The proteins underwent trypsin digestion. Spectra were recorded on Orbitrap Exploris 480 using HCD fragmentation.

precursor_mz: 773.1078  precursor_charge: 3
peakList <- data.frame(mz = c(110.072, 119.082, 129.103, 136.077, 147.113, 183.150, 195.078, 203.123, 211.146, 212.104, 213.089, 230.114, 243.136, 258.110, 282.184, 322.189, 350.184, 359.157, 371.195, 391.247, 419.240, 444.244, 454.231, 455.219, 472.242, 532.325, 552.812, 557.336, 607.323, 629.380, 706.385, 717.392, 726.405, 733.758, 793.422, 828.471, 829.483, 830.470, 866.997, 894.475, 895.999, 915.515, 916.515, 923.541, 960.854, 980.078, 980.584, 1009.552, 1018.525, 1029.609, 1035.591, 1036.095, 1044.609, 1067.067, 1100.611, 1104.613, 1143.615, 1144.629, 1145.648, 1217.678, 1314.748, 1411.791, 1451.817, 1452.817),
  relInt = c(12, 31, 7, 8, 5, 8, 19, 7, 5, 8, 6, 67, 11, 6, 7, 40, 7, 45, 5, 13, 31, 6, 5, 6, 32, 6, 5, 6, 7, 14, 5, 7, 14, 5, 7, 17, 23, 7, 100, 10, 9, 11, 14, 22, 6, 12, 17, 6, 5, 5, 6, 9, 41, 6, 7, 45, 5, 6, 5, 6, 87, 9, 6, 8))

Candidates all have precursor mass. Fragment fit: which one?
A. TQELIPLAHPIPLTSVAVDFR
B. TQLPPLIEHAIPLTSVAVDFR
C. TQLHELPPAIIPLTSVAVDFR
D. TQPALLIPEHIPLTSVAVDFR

Choice A (TQELIPLAHPIPLTSVAVDFR). How many b and y ions match? 19 for A, 11 for B, 11 for C and 11 for D.

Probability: 0.99
Marked peaks:
ion	m/z
imm. H	110.072
internal IP-CO	183.150
internal IP	211.146
b(2)-H2O	212.104
b(2)-NH3	213.089
b(2)	230.114
internal EL	243.136
internal QE	258.110
internal PLA	282.184
y(2)	322.189
b(3)	359.157
internal QEL	371.195
internal PLAH	419.240
b(4)-H2O	454.231
b(4)-NH3	455.219
b(4)	472.242
y(10)²⁺	552.812
y(5)	607.323
internal PLAHPI	629.380
y(6)	706.385
y(13)-H2O²⁺	717.392
y(13)²⁺	726.405
y(7)	793.422
y(16)²⁺	866.997
y(8)	894.475
y(17)²⁺	923.541
y(18)²⁺	980.078
y(18)²⁺ isotope	980.584
y(19)-H2O²⁺	1035.591
y(19)-NH3²⁺	1036.095
y(19)²⁺	1044.609
b(10)	1100.611
y(10)	1104.613
y(11)	1217.678
y(12)	1314.748
y(13)	1451.817
y(13) isotope	1452.817